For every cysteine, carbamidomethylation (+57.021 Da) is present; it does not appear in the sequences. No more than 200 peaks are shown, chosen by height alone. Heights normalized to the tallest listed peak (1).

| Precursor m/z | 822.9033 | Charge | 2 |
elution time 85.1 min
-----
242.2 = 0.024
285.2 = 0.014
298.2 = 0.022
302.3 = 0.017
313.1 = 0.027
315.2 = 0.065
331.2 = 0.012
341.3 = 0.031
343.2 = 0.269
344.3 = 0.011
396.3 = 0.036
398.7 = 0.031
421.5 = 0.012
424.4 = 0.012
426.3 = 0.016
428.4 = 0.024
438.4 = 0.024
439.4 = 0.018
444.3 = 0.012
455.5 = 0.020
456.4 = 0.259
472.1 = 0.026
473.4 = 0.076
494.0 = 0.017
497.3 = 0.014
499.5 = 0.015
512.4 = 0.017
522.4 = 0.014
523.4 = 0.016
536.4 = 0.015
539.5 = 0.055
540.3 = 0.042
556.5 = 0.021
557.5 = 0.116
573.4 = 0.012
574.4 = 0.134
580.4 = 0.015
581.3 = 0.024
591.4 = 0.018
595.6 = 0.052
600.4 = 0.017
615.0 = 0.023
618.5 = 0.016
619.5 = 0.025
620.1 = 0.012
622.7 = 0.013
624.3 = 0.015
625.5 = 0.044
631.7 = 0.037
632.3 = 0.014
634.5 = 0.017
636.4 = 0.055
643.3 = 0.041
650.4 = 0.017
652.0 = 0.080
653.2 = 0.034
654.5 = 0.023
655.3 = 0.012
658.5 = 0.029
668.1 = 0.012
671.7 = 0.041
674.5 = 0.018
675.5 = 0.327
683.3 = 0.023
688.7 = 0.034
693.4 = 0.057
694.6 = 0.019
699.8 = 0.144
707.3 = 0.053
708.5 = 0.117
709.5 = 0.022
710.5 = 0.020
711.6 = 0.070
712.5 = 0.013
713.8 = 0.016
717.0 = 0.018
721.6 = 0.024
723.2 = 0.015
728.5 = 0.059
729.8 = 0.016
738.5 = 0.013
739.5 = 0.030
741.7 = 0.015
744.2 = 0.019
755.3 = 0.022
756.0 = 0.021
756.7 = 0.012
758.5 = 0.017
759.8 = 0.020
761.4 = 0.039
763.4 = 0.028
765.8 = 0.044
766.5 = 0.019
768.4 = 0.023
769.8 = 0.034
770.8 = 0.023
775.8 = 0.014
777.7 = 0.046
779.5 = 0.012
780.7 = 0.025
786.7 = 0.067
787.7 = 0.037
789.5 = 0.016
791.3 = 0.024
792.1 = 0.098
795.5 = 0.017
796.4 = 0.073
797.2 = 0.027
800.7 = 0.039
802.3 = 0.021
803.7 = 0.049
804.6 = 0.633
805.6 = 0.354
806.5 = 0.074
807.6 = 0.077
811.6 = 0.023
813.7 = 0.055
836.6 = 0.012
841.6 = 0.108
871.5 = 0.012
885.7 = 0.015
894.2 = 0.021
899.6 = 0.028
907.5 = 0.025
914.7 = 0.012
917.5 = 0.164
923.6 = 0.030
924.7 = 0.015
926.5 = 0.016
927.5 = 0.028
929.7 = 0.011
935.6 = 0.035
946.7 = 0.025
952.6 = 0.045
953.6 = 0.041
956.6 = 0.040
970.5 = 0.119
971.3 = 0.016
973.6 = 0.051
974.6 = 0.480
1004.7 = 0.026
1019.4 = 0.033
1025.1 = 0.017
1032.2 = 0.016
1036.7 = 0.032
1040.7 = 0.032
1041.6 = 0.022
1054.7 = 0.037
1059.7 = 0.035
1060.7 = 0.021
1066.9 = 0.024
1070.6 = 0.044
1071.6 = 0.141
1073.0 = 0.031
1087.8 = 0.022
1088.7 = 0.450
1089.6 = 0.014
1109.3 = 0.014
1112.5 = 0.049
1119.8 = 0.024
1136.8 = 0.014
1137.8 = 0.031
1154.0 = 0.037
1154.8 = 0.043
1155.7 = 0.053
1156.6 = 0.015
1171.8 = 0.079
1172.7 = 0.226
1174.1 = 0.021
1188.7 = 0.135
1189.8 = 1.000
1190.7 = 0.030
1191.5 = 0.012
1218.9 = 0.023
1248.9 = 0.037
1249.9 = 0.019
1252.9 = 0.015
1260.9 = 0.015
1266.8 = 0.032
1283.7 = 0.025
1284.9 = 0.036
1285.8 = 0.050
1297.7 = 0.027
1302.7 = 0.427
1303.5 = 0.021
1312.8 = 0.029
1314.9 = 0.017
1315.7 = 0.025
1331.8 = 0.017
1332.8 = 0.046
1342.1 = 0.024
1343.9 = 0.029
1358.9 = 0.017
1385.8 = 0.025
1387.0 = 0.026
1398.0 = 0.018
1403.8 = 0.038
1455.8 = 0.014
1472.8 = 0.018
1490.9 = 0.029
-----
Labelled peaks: 242.2 = y2 | 473.4 = y4 | 574.4 = y5 | 675.5 = y6 | 804.6 = y7 | 917.5 = y8 | 974.6 = y9 | 1088.7 = y10 | 1189.8 = y11 | 1302.7 = y12 | 652.0 = y12 2+ | 708.5 = y13 2+ | 343.2 = b3 | 456.4 = b4 | 557.5 = b5 | 728.5 = b7 | 841.6 = b8 | 970.5 = b9 | 1071.6 = b10 | 1172.7 = b11 | 1332.8 = b12 | 1403.8 = b13 | 1490.9 = b14 | 899.6 = y8-H2O | 956.6 = y9-H2O | 1070.6 = y10-H2O | 1171.8 = y11-H2O | 1285.8 = y12-NH3 | 438.4 = b4-H2O | 539.5 = b5-H2O | 711.6 = b7-NH3 | 952.6 = b9-H2O | 1054.7 = b10-NH3 | 1154.8 = b11-H2O | 1155.7 = b11-NH3 | 1315.7 = b12-NH3 | 1385.8 = b13-H2O | 315.2 = a3 | 428.4 = a4 | 712.5 = b7-NH3 M+1 | 805.6 = y7 M+1 | 971.3 = b9 M+1 | 1089.6 = y10 M+1 | 1156.6 = b11-NH3 M+1 | 1190.7 = y11 M+1 | 1387.0 = b13-H2O M+1
Putative peptide: DNIITNGLETTCASK(+8.01)
Confidence in the match: confident, 99%
Modifications: a heavy SILAC label on K15 | Calculated monoisotopic mass: 1643.7916 Da | Explained intensity: 61% | Bond coverage: 13 of 14 | Taxon: Staphylococcus aureus | Observed mass: 1643.792 Da

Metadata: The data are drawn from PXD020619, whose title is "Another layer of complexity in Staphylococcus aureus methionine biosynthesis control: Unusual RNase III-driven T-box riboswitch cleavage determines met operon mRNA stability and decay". The sample comes from Staphylococcus aureus subsp. aureus str. Newman. Proteins were subjected to digestion with trypsin. Fragmentation mode: CID. Fragment m/z values are accurate only to about 0.5.